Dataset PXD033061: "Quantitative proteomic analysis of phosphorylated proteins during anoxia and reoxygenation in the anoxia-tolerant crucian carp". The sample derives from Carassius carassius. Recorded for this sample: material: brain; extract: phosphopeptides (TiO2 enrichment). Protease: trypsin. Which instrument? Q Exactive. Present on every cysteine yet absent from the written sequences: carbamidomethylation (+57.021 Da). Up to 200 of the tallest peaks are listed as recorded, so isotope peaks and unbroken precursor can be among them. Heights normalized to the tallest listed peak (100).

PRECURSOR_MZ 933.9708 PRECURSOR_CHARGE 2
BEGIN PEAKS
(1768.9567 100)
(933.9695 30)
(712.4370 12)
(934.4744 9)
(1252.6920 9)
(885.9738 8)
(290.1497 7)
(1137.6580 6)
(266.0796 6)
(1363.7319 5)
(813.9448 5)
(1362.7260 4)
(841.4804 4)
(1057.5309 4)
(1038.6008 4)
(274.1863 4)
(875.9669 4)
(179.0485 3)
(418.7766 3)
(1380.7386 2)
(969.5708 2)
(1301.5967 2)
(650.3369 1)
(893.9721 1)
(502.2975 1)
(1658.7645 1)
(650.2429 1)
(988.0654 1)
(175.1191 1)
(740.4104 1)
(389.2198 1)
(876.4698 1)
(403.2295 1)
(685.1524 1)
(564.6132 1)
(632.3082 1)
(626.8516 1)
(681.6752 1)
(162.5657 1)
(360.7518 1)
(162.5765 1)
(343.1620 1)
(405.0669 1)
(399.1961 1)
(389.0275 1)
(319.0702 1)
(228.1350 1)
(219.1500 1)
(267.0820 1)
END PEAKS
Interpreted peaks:
y1	175.12
y2	274.19
b3	290.15
int VQD	343.16
b4	389.22
y3	403.23
y4	502.30
y11-H3PO4 2+	626.85
b6	632.31
y6	712.44
y13-H3PO4 2+	740.41
y14-H3PO4 2+	813.94
y7	841.48
p 2+	933.97
p 2+ M+1	934.47
y8	969.57
y9-H3PO4	1038.60
b10-H3PO4	1057.53
y10-H3PO4	1137.66
y11-H3PO4	1252.69
y12-H3PO4	1380.74
Call: AAFVQDVS[Phospho]KEPIVEVR
Confidence: very strong
Mods: phosphorylation on S8; Chemical formula: C80H132N21O28P; Theoretical neutral mass: 1865.9288 Da; Error: -1.0 ppm; Share of listed intensity explained: 41%; Backbone bonds with an ion: 10 of 15; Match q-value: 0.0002; Protein: Neural cell adhesion molecule 1b isoform X1 (ncam1b, A0A6P6QXU8); Protein positions: 792-807; Measured neutral mass: 1865.927 Da